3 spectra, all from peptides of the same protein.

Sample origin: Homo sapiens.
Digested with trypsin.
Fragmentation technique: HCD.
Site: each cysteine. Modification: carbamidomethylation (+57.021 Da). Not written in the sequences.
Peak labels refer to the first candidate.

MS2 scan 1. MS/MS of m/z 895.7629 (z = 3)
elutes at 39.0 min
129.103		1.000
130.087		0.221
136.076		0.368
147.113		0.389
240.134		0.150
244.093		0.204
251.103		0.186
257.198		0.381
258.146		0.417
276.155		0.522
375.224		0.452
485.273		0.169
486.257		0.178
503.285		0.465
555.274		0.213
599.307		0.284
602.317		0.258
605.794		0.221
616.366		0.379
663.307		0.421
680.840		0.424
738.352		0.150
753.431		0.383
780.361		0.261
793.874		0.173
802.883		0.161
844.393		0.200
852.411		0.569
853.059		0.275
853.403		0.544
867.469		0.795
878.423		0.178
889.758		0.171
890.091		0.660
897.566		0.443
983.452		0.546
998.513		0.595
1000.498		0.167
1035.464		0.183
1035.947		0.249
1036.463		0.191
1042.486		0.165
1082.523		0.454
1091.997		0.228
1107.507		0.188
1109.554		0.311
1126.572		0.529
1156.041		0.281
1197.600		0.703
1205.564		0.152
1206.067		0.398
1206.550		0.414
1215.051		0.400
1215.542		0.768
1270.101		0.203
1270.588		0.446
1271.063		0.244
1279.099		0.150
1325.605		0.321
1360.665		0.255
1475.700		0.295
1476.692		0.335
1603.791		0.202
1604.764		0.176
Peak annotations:
- 147.113: y1+ +K
- 276.155: y2+ +E
- 375.224: y3+ +V
- 503.285: y4+ +Q
- 616.366: y5+ +I
- 753.431: y6+ +H
- 867.469: y7+ +N
- 998.513: y8+ +M
- 1126.572: y9+ +Q
- 1197.600: y10+ +A
- 599.307: y10++
- 1360.665: y11+ +Y
- 680.840: y11++
- 1475.700: y12+ +D
- 738.352: y12++
- 1042.486: y17++
- 1215.051: y20++ +SEE
- 1279.099: y21++ +K
- 853.059: y21+++
- 257.198: b2+ +KK
- 129.103: b2++
- 602.317: b5+ +SEE
- 852.411: b7+ +SY
- 983.452: b8+ +M
- 1082.523: b9+ +V
- 605.794: b10++ +Q
- 1325.605: b11+ +D
- 663.307: b11++
- 780.361: b13++ +YA
- 844.393: b14++ +Q
- 1035.464: b17++ +MNH
- 1091.997: b18++ +I
- 1156.041: b19++ +Q
- 1205.564: b20++ +V
- 1270.101: b21++ +E
- 130.087: y1-NH3+
- 258.146: y2-H2O+
- 485.273: y4-H2O+
- 486.257: y4-NH3+
- 1109.554: y9-NH3+
- 555.274: y9-NH3++
- 793.874: y13-NH3++
- 1270.588: y21-NH3++
- 889.758: precursor-H2O+++
- 890.091: precursor-NH3+++
- 244.093: int(QD)
- 251.103: int(SY)
- 136.076: Y immonium
- 1206.067: b20++ isotope
- 1215.542: y20++ isotope
- 1476.692: y12+ isotope
Rank 1: KKSEESYMVQDYAQMNHIQVEK
Certainty: 99%

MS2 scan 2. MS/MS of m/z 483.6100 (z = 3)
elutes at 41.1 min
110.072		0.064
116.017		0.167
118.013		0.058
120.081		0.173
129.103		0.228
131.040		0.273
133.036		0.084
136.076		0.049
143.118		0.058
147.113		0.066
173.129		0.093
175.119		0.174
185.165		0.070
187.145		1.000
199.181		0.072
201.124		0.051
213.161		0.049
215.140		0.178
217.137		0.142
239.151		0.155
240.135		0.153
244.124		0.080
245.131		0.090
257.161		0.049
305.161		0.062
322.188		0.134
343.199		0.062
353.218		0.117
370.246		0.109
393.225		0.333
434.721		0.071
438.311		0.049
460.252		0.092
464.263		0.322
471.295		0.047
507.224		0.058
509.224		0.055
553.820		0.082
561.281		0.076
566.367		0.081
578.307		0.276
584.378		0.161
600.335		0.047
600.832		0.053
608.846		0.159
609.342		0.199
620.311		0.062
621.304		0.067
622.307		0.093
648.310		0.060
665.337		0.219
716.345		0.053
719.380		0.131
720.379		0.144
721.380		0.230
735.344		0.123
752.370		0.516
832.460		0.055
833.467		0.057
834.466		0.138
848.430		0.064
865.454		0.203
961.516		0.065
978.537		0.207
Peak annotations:
- 175.119: y1+ +R
- 322.188: y2+ +F
- 393.225: y3+ +A
- 464.263: y4+ +A
- 578.307: y5+ +N
- 665.337: y6+ +S
- 752.370: y7+ +S
- 865.454: y8+ +I
- 978.537: y9+ +L
- 553.820: y10++ +K
- 215.140: b2+ +TL
- 343.199: b3+ +Q
- 471.295: b4+ +K
- 584.378: b5+ +L
- 305.161: y2-NH3+
- 561.281: y5-NH3+
- 648.310: y6-NH3+
- 735.344: y7-NH3+
- 848.430: y8-NH3+
- 961.516: y9-NH3+
- 608.846: y11-H2O++
- 609.342: y11-NH3++
- 566.367: b5-H2O+
- 187.145: a2+
- 173.129: int(IS-CO)
- 201.124: int(IS)
- 257.161: int(QK)
- 370.246: int(LQK)
- 120.081: F immonium
Rank 1: TLQKLISSNAAFR
Certainty: 90%

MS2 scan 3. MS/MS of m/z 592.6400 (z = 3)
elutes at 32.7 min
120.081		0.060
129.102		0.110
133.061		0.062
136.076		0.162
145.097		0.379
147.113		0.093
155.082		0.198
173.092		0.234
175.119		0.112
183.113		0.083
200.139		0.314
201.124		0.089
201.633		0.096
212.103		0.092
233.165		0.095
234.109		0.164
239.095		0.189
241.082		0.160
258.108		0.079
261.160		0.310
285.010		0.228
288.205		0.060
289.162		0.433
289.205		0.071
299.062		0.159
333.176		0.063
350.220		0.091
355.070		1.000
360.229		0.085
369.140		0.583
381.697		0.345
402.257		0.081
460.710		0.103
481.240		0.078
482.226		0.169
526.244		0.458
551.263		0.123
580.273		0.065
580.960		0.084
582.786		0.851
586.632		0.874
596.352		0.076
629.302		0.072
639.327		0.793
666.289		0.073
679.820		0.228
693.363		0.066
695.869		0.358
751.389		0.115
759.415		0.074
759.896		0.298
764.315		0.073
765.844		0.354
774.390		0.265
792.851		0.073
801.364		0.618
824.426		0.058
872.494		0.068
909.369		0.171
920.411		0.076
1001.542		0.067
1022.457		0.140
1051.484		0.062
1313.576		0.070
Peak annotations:
- 175.119: y1+ +R
- 402.257: y3+ +RA
- 201.633: y3++
- 381.697: y7++
- 1051.484: y10+ +SSD
- 526.244: y10++
- 582.786: y11++ +L
- 639.327: y12++ +L
- 695.869: y13++ +L
- 759.896: y14++ +Q
- 824.426: y15++ +E
- 258.108: b2+ +QE
- 751.389: y14-NH3++
- 241.082: b2-NH3+
- 369.140: b3-NH3+
- 481.240: b4-H2O+
- 482.226: b4-NH3+
- 586.632: precursor-H2O+++
- 183.113: int(LS-H2O)
- 201.124: int(LS)
Rank 1: QEQLLLSSDSASDRAR
Certainty: 90%

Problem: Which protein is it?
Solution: Rho guanine nucleotide exchange factor 16 (ARHGEF16, Q5VV41).

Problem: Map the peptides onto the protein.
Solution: TLQKLISSNAAFR (387-399), KKSEESYMVQDYAQMNHIQVEK (540-561), QEQLLLSSDSASDRAR (595-610).

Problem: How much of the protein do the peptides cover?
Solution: The protein has 709 residues and they cover 51 of them (7%).